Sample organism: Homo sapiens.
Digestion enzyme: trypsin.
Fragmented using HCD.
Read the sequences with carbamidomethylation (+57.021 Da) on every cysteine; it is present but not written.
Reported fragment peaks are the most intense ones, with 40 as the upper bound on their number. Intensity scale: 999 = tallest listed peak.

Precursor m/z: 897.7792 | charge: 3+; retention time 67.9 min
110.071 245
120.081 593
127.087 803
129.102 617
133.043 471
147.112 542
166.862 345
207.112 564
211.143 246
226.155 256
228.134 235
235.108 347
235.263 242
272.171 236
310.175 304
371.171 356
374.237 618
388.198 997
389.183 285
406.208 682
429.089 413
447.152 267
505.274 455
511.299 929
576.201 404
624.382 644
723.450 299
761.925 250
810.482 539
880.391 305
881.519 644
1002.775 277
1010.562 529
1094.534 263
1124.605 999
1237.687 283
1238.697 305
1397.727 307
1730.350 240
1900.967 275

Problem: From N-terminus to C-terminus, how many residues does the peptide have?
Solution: Peptide length = 23 residues.

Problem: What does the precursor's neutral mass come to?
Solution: By the relation M = (m/z − 1.00728) × 3, M is 2690.316 Da.

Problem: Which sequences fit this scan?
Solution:
- (+43.01)-FSKVEDMAELTCLNEASVLHNLK - confident, 99%

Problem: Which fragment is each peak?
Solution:
  110.071 H immonium
  120.081 F immonium
  129.102 y(1)-H2O
  133.043 C(cam) immonium
  147.112 y(1)
  228.134 int. LN
  374.237 y(3)
  388.198 b(3)-H2O
  389.183 b(3)-NH3
  406.208 b(3)
  447.152 int. EDMA
  505.274 b(4)
  511.299 y(4)
  624.382 y(5)
  723.450 y(6)
  810.482 y(7)
  880.391 b(7)
  881.519 y(8)
  1010.562 y(9)
  1124.605 y(10)
  1237.687 y(11)
  1238.697 y(11) M+1
  1397.727 y(12)

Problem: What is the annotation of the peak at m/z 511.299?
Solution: The peak at m/z 511.299 comes from y(4), that is, the last 4 residues (HNLK), charge 1+.

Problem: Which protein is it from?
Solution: Myosin-10 (MYH10, P35580), residues 84 to 106 (other genes whose proteins hold it: 1).

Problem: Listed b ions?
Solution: b3, b4 and b7.